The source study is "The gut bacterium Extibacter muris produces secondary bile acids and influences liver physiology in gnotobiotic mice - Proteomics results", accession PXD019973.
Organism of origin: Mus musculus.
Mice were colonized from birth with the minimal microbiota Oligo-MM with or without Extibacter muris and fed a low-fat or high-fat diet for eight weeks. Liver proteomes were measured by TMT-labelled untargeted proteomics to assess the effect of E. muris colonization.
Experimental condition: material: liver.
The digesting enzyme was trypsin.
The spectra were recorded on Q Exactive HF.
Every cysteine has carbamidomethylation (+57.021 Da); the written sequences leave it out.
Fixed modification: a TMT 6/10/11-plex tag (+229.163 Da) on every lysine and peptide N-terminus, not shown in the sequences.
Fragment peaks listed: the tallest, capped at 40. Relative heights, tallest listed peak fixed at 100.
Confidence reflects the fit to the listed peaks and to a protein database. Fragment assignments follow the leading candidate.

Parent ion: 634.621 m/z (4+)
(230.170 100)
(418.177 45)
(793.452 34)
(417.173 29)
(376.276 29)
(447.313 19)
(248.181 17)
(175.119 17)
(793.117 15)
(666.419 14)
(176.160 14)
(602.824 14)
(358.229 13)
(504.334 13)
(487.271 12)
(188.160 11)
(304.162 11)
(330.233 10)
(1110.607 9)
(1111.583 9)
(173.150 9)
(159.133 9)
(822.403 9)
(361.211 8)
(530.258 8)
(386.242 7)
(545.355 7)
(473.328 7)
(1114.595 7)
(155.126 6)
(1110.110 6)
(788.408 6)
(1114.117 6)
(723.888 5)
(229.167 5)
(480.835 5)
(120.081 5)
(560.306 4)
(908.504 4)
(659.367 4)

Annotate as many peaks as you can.
mz,ion
230.170,cleaved tag
330.233,a1
358.229,b1
376.276,y1
480.835,y4++
487.271,b2
504.334,y2
545.355,y5++
602.824,b6++
659.367,b7++
666.419,y7++
723.888,b8++
788.408,b9++

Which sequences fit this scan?
#1 QEMNKDLEEVKQK (99%)

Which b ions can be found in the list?
b1, b2, b6, b7, b8 and b9.

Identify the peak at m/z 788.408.
Ion b9++ is the peak at m/z 788.408: the first 9 residues (QEMNKDLEE), charge 2+.